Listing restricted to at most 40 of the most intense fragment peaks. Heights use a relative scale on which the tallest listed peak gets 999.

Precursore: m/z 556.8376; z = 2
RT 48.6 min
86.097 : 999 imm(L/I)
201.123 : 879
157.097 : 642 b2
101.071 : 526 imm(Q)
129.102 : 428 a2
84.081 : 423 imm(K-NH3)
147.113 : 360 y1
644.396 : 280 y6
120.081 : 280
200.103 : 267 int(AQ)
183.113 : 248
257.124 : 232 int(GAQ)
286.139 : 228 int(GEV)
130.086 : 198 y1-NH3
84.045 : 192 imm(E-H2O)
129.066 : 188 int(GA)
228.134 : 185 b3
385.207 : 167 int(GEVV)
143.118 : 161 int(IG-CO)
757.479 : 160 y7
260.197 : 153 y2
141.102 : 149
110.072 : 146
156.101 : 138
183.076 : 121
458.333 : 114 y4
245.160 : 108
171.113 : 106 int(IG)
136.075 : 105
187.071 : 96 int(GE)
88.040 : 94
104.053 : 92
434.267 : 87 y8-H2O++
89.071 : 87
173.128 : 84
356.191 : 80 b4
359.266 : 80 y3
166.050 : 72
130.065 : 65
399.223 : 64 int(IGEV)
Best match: VGAQIGEVVIK, 0.99
Modified residues: none | Precursor mass error: +0.5 ppm | Share of listed intensity explained: 71% | Species: Priestia megaterium | Precursor neutral mass: 1111.661 Da | Stretches of unproven order: V1-G2, G6-E7

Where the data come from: The biological material was derived from Priestia megaterium NBRC 15308 = ATCC 14581. The study examines the expression of two isoleucyl-tRNA synthetase genes (ileS1, constitutive; ileS2, stress-induced and conferring mupirocin resistance) in Priestia megaterium. Cells were grown under control conditions and with mupirocin, and their proteomes were analysed. The sample: strain: NBRC 15308 (ATCC 14581). Cleaved with trypsin. Spectra were acquired on Q Exactive.